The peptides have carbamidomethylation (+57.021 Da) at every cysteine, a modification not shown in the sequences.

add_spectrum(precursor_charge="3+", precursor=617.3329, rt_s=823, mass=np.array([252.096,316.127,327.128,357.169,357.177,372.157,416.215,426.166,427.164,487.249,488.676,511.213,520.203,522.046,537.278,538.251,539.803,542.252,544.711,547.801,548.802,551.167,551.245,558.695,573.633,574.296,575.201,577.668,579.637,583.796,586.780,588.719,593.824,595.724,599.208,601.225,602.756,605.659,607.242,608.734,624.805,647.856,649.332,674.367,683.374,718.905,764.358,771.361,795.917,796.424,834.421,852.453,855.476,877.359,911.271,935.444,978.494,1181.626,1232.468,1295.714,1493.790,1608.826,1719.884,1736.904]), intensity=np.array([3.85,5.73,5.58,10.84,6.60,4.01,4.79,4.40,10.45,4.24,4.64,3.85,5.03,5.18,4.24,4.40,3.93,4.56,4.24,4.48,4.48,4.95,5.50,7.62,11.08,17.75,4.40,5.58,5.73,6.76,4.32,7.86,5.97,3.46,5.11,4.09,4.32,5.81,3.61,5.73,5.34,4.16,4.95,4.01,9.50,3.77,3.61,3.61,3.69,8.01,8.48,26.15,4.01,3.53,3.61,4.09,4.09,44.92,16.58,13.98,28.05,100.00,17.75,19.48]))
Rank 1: IQDGAAISGGKPGGPKPDGK - high, 99%
Calculated mass: 1848.9694 Da | Mass error: +4.0 ppm | Backbone bonds with an ion: 10 of 19 | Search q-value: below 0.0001 | From protein: Periplasmic multidrug efflux lipoprotein (CCNA_01261, A0A0H3C6X3) | Organism: Caulobacter vibrioides | Order not shown by the fragments: G9-K11, P12-K16, P17-K20
Interpreted peaks: y4 (416.215); y9 (852.453); y12^2+ (547.801); y13 (1181.626); y14^2+ (647.856); y15^2+ (683.374); y16^2+ (718.905); y17 (1493.790); y18 (1608.826); y19 (1736.904); y19^3+ (579.637); b3 (357.177); y15-18^2+ (674.367); y18-18^2+ (795.917); y19-17 (1719.884); b6-18 (538.251)

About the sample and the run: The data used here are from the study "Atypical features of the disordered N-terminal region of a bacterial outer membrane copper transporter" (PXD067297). Taxon: Caulobacter vibrioides NA1000. Conditions of this sample: strain: NA1000; medium: PYE. Digested with trypsin. Acquisition was done on timsTOF Pro.